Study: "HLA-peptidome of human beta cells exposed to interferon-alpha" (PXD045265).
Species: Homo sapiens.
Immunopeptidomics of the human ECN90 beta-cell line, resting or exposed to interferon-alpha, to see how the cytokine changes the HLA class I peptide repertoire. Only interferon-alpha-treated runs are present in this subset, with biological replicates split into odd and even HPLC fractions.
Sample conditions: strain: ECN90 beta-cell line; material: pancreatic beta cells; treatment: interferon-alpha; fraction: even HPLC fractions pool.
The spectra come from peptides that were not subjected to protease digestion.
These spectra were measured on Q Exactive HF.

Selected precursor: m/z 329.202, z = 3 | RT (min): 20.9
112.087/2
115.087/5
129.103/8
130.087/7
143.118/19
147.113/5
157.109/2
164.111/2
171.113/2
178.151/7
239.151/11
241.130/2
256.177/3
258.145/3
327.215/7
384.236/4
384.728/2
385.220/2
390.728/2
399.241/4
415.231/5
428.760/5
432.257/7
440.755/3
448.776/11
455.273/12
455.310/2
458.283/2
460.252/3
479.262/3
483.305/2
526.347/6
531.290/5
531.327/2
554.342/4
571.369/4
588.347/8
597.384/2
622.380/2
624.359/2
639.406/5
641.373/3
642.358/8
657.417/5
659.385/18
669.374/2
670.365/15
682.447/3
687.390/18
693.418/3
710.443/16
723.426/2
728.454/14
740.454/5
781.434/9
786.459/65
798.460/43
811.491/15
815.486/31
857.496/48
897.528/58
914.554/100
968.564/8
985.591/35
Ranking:
1. AVRAGVREK: fair, 80%
2. VRAQVREK: speculative, 15%
Fragment matches, taking the likeliest candidate:
* 147.113 = y1
* 432.257 = y3
* 531.327 = y4
* 588.347 = y5
* 659.385 = y6
* 815.486 = y7
* 914.554 = y8
* 171.113 = b2
* 327.215 = b3
* 164.111 = b3++
* 455.273 = b5
* 554.342 = b6
* 710.443 = b7
* 129.103 = y1-H2O
* 130.087 = y1-NH3
* 258.145 = y2-H2O
* 415.231 = y3-NH3
* 641.373 = y6-H2O
* 642.358 = y6-NH3
* 798.460 = y7-NH3
* 399.241 = y7-H2O++
* 897.528 = y8-NH3
* 448.776 = y8-H2O++
* 693.418 = b7-NH3
* 143.118 = a2
* 526.347 = a6
* 682.447 = a7
* 985.591 = precursor
* 256.177 = VR internal
* 384.236 = VRAG internal
* 385.220 = VRE internal
* 112.087 = immonium R-NH3